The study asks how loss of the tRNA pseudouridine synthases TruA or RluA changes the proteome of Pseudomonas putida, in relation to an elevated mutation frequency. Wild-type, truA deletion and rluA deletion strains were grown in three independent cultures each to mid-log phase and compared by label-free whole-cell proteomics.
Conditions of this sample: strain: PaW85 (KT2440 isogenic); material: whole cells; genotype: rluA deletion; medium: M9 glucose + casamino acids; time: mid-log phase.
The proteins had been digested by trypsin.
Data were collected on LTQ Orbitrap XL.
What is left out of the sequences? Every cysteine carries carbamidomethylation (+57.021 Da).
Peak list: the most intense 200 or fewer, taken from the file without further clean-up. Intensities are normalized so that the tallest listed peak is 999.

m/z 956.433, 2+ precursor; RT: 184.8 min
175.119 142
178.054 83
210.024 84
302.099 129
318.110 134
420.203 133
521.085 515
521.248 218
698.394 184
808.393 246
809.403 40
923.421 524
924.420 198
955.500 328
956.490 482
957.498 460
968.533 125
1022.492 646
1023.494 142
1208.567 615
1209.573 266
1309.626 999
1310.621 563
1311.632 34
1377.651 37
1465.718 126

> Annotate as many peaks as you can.
175.119 y1 +R, 420.203 y4 +GMG, 521.248 y5 +T, 808.393 y8 +STV, 923.421 y9 +D, 1022.492 y10 +V, 1208.567 y11 +W, 1309.626 y12 +T, 1465.718 y14 +GV, 318.110 b3 +AMD, 302.099 int(DEG), 809.403 y8 M+1, 924.420 y9 M+1, 1023.494 y10 M+1, 1209.573 y11 M+1, 1310.621 y12 M+1, 1311.632 y12 M+2

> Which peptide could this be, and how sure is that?
AMDEGVTWVDSTVTGMGR (99%)

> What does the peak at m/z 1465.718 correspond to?
The peak at m/z 1465.718 comes from y14, that is, the last 14 residues (GVTWVDSTVTGMGR), charge 1+.